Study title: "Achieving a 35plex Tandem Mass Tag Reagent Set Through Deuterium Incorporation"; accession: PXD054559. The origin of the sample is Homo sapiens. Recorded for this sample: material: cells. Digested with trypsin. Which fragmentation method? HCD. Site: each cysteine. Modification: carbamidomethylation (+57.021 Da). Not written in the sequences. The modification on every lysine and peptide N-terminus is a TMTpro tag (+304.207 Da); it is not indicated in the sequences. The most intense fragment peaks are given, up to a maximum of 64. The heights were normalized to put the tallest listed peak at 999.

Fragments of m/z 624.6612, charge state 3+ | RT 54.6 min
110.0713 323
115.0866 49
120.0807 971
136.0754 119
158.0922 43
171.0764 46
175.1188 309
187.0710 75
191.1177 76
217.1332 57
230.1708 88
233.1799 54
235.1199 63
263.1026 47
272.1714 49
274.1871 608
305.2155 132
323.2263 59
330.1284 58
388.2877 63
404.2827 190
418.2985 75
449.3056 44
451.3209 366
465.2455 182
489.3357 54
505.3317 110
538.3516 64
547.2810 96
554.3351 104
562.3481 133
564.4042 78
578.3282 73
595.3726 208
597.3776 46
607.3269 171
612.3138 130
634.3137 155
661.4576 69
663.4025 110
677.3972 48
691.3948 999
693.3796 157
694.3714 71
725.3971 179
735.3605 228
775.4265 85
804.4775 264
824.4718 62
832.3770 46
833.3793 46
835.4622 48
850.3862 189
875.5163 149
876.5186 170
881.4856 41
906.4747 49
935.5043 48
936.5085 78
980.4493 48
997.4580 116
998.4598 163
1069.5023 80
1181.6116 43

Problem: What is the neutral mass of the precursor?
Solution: The value is 1870.962 Da, the product of (m/z − 1.00728) and 3.

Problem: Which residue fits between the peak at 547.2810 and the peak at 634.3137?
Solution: Here the gap is 87.0327, a match for serine (S) with its residue mass of 87.0320.

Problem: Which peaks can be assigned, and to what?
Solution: {"691.3948": "b4", "120.0807": "imm F", "274.1871": "y2", "175.1188": "y1", "804.4775": "b5", "735.3605": "y7", "404.2827": "b1", "850.3862": "y8", "634.3137": "y6", "875.5163": "b6", "562.3481": "b3", "305.2155": "whole tag", "997.4580": "y9", "663.4025": "a4", "505.3317": "b2", "547.2810": "y5", "187.0710": "GE internal", "263.1026": "FD internal", "833.3793": "y8-H2O isotope", "832.3770": "y8-H2O", "158.0922": "y1-NH3"}

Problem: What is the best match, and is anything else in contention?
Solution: VTGELAFDTSSADVR (prob. 99%)

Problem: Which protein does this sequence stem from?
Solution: Condensin-2 complex subunit G2 (NCAPG2, Q86XI2), residues 423 to 437.